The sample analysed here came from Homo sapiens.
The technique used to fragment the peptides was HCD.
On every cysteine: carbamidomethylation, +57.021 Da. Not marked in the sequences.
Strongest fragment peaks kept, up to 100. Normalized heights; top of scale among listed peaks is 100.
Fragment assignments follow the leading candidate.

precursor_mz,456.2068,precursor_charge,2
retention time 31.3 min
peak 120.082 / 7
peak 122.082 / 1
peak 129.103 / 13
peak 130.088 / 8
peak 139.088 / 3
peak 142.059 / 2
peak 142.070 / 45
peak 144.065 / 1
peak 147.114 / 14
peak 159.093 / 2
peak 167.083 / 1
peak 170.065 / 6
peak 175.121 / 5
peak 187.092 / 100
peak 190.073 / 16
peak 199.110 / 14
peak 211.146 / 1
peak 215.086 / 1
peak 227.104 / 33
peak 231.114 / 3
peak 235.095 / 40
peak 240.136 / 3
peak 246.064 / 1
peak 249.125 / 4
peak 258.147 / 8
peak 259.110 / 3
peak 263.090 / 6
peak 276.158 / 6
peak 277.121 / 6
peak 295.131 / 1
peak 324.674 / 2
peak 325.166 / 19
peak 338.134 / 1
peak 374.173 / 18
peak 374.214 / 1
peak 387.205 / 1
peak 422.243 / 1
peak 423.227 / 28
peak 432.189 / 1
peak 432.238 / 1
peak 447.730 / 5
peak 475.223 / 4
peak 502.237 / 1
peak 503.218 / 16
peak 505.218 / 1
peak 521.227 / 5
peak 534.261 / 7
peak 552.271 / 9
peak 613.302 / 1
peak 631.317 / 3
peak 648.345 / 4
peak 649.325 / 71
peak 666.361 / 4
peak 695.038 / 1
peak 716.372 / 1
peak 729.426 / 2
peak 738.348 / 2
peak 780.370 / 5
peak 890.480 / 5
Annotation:
  147.114 y1 +K
  276.158 y2 +Q[+0.9840]
  423.227 y3 +F
  552.271 y4 +E
  649.325 y5 +P
  325.166 y5^2+
  780.370 y6 +M
  263.090 b2 +MM
  129.103 y1-H2O
  130.088 y1-NH3
  258.147 y2-H2O
  534.261 y4-H2O
  631.317 y5-H2O
  235.095 a2
  374.173 internal-PEF
  503.218 internal-PEFQ[+0.9840]
  505.218 internal-MPEF
  120.082 immonium F
Rank 1: MMPEFQ[+0.9840]K
ID confidence: very strong
Not ruled out: nothing close
Elemental formula: C40H62N8O12S2
Theoretical neutral mass: 910.3929 Da
Precursor error: +6.8 ppm
Intensity explained: 48%
Bonds covered: 6 of 6
From protein: Cytosolic 5'-nucleotidase 3A (NT5C3A, Q9H0P0)
Precursor neutral mass: 910.399 Da